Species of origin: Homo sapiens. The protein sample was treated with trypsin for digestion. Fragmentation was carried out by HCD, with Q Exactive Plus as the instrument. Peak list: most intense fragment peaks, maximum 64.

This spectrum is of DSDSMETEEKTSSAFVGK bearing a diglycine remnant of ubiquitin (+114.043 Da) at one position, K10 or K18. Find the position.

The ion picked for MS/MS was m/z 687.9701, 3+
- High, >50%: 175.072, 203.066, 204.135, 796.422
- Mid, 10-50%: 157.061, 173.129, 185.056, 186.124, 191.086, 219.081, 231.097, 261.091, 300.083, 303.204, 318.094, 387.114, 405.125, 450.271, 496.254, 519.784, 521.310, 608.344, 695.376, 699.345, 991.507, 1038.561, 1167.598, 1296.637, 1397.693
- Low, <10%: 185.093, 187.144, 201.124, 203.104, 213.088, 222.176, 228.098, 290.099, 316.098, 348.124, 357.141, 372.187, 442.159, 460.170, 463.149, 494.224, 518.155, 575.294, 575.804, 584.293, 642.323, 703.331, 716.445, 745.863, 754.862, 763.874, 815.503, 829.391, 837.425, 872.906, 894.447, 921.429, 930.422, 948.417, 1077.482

K10 carries the modification: DSDSMETEEK[GG]TSSAFVGK. Ion(s) y2 at 204.135, y7 at 695.376 and y8 at 796.422: match for K10, no match for K18.

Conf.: 0.99
Ion assignments: 175.072 = a2; 185.056 = b2-H2O; 186.124 = y2-H2O; 191.086 = internal SM-CO; 203.066 = b2; 203.104 = internal ET-CO; 204.135 = y2; 213.088 = internal ET-H2O; 219.081 = internal SM; 231.097 = internal ET; 261.091 = internal ME; 290.099 = a3; 300.083 = b3-H2O; 303.204 = y3; 318.094 = b3; 348.124 = internal SME; 372.187 = internal EK[GG]; 387.114 = b4-H2O; 405.125 = b4; 450.271 = y4; 463.149 = internal DSME; 518.155 = b5-H2O; 519.784 = y9(2+); 521.310 = y5; 575.294 = y10-H2O(2+); 608.344 = y6; 695.376 = y7; 699.345 = y12(2+); 754.862 = y13-H2O(2+); 763.874 = y13(2+); 796.422 = y8; 829.391 = y14(2+); 872.906 = y15(2+); 930.422 = y16(2+); 1038.561 = y9; 1167.598 = y10; 1296.637 = y11; 1397.693 = y12